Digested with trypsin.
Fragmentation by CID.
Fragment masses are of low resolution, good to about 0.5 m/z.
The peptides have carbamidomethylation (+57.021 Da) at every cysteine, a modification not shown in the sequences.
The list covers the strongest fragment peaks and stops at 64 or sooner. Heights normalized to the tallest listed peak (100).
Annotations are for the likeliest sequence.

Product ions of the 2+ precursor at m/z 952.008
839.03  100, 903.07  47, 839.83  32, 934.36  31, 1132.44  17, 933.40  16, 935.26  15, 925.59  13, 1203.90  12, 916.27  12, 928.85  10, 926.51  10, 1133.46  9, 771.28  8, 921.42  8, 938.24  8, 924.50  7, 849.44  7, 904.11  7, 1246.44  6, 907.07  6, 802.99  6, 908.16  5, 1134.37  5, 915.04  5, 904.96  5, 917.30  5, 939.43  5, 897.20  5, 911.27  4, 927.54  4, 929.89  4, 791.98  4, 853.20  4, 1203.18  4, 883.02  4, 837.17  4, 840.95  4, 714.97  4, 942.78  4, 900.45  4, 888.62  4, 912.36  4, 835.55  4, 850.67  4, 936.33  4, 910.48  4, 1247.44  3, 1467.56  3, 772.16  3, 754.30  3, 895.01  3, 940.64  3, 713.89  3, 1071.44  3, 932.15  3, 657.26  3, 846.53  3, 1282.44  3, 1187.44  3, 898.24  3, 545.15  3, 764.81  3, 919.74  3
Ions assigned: y7 at 849.44, y10 at 1132.44, y11 at 1246.44, y15(2+) at 839.03, b6 at 657.26, b7 at 771.28, b9 at 925.59, b7-NH3 at 754.30, b7+i at 772.16, y10+i at 1133.46, y11+i at 1247.44
What it could be:
* ILPIGYNPGEATQFVQR 90%
Modifications: none
Elemental formula: C87H135N23O25
Theoretical neutral mass: 1901.9999 Da
Explained intensity: 32%
Observed mass: 1902.001 Da
Order taken from the database: P3-Y6, P8-G9, A11-R17